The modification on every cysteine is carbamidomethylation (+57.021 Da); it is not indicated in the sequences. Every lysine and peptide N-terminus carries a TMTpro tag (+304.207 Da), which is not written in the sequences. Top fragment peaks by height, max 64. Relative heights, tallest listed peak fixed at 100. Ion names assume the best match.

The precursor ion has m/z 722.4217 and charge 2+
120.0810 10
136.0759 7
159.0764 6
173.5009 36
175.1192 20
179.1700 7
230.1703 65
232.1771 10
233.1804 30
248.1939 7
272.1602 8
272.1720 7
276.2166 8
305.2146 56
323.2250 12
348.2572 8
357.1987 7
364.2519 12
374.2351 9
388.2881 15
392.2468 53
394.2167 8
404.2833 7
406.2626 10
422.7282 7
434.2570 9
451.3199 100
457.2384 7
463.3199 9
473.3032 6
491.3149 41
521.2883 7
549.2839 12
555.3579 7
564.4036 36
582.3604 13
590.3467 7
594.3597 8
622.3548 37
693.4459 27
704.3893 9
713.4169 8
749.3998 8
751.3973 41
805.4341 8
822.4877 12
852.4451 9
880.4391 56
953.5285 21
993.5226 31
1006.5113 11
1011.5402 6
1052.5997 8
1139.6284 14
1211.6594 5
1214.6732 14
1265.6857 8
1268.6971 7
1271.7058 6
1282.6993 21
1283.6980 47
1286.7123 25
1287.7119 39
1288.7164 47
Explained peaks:
451.3199  y1
564.4036  y2
693.4459  y3
822.4877  y4
953.5285  y5
1052.5997  y6
392.2468  b1
491.3149  b2
622.3548  b3
751.3973  b4
880.4391  b5
993.5226  b6
473.3032  b2-H2O
364.2519  a1
463.3199  a2
594.3597  a3
852.4451  a5
713.4169  p-H2O^2
305.2146  intact tag
Assignment: SVMEELK (confidence 99%)
Mods: only the fixed ones
Formula: C51[13C]14H112N10[15N]4O19S
Monoisotopic mass: 1442.8300 Da
Mass error: -0.8 ppm
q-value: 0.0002
Neutral mass: 1442.829 Da
Order not shown by the fragments: none

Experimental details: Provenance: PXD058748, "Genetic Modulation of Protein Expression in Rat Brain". The biological material was derived from Rattus norvegicus. Proteolysis was carried out with trypsin. The peptide ions were fragmented by HCD; the mass spectrometer was Orbitrap Fusion.